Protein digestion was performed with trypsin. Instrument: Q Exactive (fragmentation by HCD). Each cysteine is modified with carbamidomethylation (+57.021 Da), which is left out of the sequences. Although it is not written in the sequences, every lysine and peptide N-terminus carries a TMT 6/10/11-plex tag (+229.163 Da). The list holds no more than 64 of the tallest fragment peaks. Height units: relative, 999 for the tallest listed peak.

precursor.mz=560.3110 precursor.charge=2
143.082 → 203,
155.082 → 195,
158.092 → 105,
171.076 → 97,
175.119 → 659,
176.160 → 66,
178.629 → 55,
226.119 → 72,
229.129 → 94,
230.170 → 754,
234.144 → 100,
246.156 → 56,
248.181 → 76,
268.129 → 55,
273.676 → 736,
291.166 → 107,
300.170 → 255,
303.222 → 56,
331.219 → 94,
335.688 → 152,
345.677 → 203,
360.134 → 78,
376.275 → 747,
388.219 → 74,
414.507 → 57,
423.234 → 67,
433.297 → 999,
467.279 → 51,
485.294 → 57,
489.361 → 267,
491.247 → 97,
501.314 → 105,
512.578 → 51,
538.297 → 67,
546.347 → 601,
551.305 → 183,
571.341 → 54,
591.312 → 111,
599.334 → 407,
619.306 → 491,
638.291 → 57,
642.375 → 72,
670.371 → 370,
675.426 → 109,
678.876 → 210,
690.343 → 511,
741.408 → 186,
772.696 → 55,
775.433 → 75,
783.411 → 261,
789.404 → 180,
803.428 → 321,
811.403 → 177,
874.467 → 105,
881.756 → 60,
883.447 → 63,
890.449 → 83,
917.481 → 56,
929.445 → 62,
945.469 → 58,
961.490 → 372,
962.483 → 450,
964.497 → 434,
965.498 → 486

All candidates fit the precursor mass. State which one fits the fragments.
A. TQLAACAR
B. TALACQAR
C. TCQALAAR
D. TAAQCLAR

Option C: TCQALAAR. Matched b and y ions per candidate: 5 for A, 5 for B, 10 for C and 5 for D.

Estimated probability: 0.99
Annotation:
158.092	y1-NH3
175.119	y1
229.129	y2-NH3
230.170	intact tag
246.156	y2
300.170	y3-NH3
303.222	a1
331.219	b1
360.134	internal CQA
491.247	b2
501.314	y5
551.305	p-H2O^2+
591.312	a3
619.306	b3
690.343	b4
775.433	a5
789.404	y7
803.428	b5
874.467	b6